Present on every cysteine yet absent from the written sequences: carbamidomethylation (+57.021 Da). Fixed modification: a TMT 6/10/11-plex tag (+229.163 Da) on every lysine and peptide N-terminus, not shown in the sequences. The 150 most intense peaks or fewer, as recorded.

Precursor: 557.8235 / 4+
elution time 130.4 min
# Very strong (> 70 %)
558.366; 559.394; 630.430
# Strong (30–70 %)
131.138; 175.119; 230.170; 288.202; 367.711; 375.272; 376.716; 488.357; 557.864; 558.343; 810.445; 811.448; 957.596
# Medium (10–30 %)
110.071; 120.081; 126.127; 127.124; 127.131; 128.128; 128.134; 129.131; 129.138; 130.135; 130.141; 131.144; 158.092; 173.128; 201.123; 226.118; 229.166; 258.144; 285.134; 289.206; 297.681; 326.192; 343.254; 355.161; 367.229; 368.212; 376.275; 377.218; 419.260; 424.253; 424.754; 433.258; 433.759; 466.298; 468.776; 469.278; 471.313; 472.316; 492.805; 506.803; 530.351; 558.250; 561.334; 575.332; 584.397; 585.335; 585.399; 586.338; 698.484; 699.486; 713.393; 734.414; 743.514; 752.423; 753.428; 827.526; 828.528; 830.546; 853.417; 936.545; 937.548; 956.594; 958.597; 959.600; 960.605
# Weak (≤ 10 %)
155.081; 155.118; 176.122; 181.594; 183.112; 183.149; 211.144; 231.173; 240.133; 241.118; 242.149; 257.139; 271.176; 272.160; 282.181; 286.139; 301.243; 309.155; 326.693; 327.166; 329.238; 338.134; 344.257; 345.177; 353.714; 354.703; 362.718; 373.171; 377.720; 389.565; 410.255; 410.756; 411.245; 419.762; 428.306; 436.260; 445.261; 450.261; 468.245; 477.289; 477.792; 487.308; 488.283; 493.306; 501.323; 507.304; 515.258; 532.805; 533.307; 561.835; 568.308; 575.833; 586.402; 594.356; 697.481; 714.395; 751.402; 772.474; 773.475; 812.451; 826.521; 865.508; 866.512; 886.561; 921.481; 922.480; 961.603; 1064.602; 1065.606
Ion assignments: 175.119 y1; 488.283 y4; 585.335 y5; 713.393 y7; 810.445 y8; 367.229 b1; 466.298 b2; 594.356 b3; 297.681 b3²⁺; 326.192 b4²⁺; 752.423 b5; 376.716 b5²⁺; 865.508 b6; 433.258 b6²⁺; 936.545 b7; 468.776 b7²⁺; 1064.602 b8; 532.805 b8²⁺; 158.092 y1-NH3; 568.308 y5-NH3; 921.481 y9-NH3; 734.414 b5-H2O; 367.711 b5-H2O²⁺; 424.253 b6-H2O²⁺; 226.118 internal-PGA; 272.160 internal-GTL; 282.181 internal-APL; 110.071 H immonium; 230.170 cleaved tag; 126.127 reporter ion; 127.124 reporter ion; 127.131 reporter ion; 128.128 reporter ion; 128.134 reporter ion; 129.131 reporter ion; 129.138 reporter ion; 130.135 reporter ion; 130.141 reporter ion; 131.138 reporter ion; 131.144 reporter ion; 176.122 y1 M+1; 231.173 cleaved tag M+1; 326.693 b4²⁺ M+1; 368.212 b5-H2O²⁺ M+1; 377.218 b5²⁺ M+1; 377.720 b5²⁺ M+2; 424.754 b6-H2O²⁺ M+1; 433.759 b6²⁺ M+1; 469.278 b7²⁺ M+1; 533.307 b8²⁺ M+1; 586.338 y5 M+1; 714.395 y7 M+1; 753.428 b5 M+1; 811.448 y8 M+1; 812.451 y8 M+2; 866.512 b6 M+1; 922.480 y9-NH3 M+1; 937.548 b7 M+1; 1065.606 b8 M+1
Sequence: HVQGTLAQLLQPGAPLAER
Conf.: 0.99
Monoisotopic mass: 2227.2640 Da
Mass error: +0.4 ppm
Matched intensity: 44%
Backbone bonds with an ion: 13 of 18
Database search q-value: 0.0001
Protein match: CD93 (CD93, M5DFC0)
Protein positions: 70-88
Protein's organism: Sus scrofa
Measured neutral mass: 2227.265 Da

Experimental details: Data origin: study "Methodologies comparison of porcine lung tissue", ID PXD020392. Organism: Sus scrofa domesticus. The study compares lung proteomes of control pigs and pigs that breathed hydrogen sulfide, using this as a test case for MS2, SPS-MS3 and real-time-search MS3 acquisition of TMT-labelled peptides. All conditions are pooled in one TMT 11-plex, so each run holds a mix of control and H2S samples and differs only in acquisition method. The sample: material: lung tissue; tmt mix: control and hydrogen sulfide inhalation lung samples; fraction: fraction 4. Proteolysis: trypsin. Instrument: Orbitrap Fusion Lumos, HCD.